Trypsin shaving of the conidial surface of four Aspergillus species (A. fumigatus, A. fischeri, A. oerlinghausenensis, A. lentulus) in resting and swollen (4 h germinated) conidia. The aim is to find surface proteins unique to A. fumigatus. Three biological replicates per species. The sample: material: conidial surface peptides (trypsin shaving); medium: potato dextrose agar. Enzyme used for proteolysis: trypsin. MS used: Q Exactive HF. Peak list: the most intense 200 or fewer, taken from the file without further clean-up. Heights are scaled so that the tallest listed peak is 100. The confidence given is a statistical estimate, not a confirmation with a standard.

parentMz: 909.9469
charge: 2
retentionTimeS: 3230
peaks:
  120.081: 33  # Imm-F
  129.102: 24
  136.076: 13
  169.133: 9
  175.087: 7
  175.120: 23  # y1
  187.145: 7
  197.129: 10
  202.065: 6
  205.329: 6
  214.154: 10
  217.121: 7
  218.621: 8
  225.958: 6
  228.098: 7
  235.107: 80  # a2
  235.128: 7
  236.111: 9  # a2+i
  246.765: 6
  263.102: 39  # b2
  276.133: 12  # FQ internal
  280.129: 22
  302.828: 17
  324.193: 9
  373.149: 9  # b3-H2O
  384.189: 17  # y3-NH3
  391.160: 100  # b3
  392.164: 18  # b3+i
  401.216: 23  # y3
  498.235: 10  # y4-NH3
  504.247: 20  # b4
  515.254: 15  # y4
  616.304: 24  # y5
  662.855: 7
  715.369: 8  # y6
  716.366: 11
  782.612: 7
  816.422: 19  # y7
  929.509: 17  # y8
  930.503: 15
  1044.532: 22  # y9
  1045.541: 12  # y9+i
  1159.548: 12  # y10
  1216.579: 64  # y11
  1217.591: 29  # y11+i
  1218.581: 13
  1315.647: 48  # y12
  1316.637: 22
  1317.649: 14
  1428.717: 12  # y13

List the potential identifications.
{"DFQIVGDDLTVTNPER": "99%"}